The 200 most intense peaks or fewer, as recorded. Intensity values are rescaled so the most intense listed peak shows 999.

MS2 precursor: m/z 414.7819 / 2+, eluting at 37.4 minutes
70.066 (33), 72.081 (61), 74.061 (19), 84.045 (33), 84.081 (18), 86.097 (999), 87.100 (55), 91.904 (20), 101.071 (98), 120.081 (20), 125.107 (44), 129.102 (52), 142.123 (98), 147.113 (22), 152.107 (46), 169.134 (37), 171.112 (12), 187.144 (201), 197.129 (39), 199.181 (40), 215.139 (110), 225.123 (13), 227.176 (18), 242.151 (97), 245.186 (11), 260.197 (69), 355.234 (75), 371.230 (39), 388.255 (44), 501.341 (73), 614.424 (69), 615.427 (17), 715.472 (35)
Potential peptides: {"LTLLQLK": "very strong, 99%"}
Modifications: none; Calculated monoisotopic mass: 827.5480 Da; Mass error: +1.5 ppm; Bond coverage: 6 of 6; Taxon: Homo sapiens; Residues whose order the peaks leave open: none
Peak assignments: 86.10 imm L/I, 187.14 a2, 215.14 b2, 101.07 imm Q, 242.15 internal-LQ, 355.23 internal-LLQ, 501.34 y4, 614.42 y5, 260.20 y2, 87.10 imm L/I isotope, 129.10 y1-H2O, 388.26 y3, 199.18 internal-LL-CO, 371.23 y3-NH3, 197.13 b2-H2O, 715.47 y6, 84.05 imm Q-NH3, 147.11 y1, 74.06 imm T, 84.08 imm K-NH3, 227.18 internal-LL, 615.43 y5 isotope

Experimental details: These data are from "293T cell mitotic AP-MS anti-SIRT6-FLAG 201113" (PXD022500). The sample comes from Homo sapiens. The sample: strain: HEK293T; material: cells; treatment: paclitaxel (mitotic arrest); time: mitosis; medium: DMEM with 10% fetal bovine serum; extract: anti-FLAG immunoprecipitation, in-gel digest. Enzyme: trypsin. Peptides were fragmented with HCD and the spectra were recorded on Q Exactive HF.